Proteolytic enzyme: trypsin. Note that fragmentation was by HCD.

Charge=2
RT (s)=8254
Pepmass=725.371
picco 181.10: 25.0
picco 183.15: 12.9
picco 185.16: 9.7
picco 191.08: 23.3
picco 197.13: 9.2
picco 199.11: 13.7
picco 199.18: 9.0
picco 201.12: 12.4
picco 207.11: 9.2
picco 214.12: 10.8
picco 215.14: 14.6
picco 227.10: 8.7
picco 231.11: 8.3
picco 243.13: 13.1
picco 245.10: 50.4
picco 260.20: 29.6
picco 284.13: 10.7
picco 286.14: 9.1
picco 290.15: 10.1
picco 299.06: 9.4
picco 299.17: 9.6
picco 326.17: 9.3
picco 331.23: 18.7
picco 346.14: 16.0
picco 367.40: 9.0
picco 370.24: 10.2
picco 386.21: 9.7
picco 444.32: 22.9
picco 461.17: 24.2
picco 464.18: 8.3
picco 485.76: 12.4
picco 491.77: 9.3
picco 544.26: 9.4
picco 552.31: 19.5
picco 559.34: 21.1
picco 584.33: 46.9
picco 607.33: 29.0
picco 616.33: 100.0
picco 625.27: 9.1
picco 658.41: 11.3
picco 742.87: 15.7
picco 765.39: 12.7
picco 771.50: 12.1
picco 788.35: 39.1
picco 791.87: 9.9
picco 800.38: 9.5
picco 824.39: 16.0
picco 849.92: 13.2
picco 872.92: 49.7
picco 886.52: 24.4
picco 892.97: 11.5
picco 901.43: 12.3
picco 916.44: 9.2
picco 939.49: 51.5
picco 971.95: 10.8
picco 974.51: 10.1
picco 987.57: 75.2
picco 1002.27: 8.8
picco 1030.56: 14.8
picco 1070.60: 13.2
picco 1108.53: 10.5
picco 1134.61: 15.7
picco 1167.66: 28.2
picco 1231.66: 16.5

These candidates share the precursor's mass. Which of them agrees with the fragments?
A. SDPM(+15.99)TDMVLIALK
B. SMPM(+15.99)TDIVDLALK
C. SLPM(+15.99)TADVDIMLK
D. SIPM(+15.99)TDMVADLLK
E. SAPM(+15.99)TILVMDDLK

Candidate B. Per candidate, the matched b and y ions number 3 for A, 11 for B, 2 for C, 4 for D and 1 for E.

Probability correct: 0.99
Fragment annotation: 260.20 y2 | 331.23 y3 | 444.32 y4 | 559.34 y5 | 658.41 y6 | 771.50 y7 | 886.52 y8 | 987.57 y9 | 1134.61 y10 | 1231.66 y11 | 616.33 y11++ | 1070.60 y10-CH4SO | 1167.66 y11-CH4SO | 584.33 y11-CH4SO++ | 607.33 y11-H2O++ | 191.08 a2 | 346.14 PM(+15.99)T internal | 461.17 PM(+15.99)TD internal